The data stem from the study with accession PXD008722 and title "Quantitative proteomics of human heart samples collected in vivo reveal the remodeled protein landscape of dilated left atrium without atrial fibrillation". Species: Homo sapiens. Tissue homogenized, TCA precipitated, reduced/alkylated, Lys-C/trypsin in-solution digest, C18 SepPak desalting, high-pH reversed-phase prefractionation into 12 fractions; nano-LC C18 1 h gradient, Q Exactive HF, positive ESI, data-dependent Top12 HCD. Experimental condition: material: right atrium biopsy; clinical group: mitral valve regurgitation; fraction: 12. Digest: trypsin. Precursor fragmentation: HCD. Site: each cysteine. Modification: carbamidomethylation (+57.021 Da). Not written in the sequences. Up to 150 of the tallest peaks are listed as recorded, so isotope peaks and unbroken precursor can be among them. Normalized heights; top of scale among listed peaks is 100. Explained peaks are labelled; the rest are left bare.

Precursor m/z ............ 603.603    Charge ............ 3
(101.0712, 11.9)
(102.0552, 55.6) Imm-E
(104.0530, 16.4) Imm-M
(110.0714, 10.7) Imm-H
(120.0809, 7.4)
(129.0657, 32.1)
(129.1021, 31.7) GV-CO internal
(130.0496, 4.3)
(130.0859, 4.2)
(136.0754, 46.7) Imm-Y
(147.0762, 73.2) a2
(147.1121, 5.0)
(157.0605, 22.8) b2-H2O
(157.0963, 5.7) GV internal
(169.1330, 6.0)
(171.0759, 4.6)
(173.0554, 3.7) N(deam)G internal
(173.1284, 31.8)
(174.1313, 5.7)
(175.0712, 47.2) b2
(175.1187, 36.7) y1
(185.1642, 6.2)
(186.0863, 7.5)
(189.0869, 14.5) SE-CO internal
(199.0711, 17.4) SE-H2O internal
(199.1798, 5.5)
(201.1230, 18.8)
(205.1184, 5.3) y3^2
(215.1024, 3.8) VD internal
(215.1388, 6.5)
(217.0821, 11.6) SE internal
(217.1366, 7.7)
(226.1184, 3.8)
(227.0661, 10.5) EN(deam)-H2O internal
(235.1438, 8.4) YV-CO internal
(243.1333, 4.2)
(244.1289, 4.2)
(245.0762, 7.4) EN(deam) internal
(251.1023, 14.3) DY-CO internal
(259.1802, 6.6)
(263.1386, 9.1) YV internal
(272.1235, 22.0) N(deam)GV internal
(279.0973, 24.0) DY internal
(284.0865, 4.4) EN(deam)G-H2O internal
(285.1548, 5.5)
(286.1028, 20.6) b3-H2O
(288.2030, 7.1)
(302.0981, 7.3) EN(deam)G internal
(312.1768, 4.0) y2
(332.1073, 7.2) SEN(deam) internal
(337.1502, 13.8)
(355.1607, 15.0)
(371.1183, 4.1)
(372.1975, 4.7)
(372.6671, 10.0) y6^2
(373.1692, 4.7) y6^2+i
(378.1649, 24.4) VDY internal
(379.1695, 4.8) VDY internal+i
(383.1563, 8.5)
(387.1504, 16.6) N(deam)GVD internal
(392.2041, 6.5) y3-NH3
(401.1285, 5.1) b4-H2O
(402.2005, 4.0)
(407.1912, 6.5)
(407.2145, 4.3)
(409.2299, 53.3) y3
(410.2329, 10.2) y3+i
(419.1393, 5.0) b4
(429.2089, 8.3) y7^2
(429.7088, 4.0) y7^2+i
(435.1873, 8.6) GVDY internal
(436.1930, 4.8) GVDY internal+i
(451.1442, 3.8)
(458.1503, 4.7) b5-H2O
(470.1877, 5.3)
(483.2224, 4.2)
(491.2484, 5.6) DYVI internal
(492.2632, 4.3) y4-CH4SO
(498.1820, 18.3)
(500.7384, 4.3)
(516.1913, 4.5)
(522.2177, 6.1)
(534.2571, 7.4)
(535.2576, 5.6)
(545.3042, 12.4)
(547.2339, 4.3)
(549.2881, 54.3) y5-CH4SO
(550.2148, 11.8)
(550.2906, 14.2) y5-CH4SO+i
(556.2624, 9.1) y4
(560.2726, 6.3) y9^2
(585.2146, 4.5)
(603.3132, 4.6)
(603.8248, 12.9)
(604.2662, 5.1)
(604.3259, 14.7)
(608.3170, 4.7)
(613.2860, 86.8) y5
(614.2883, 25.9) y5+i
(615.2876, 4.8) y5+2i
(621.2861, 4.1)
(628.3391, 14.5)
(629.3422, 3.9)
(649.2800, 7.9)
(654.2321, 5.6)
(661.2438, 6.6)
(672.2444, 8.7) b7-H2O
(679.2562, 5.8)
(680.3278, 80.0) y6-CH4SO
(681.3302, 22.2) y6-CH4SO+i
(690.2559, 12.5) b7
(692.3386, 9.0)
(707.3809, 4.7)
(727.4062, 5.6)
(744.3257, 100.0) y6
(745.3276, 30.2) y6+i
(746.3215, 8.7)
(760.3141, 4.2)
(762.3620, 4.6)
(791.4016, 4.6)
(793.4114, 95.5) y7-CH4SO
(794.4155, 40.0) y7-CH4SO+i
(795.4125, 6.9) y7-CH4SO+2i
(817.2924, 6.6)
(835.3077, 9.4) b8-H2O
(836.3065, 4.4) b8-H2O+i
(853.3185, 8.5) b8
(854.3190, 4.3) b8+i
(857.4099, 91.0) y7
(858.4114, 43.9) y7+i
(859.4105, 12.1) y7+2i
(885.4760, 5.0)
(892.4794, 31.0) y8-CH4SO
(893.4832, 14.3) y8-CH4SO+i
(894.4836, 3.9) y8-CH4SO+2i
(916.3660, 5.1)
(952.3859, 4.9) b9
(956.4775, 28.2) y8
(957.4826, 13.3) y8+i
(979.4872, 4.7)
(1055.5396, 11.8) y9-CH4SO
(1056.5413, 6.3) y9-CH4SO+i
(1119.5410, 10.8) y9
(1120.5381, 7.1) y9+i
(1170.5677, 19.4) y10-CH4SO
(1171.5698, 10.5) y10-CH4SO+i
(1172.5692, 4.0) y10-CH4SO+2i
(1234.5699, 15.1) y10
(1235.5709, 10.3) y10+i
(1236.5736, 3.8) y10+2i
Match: SSEN(deam)GVDYVIMGM(ox)PHR
Match confidence: very strong, 98%
Matched intensity: 77%; Cleavages seen: 12 of 15; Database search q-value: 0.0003; From protein: 2-oxoglutarate dehydrogenase complex component E1 (OGDH, Q02218); Protein positions: 297-312; Taxon: Homo sapiens; Observed mass: 1807.787 Da; Order taken from the database: E3-N4, G5-V6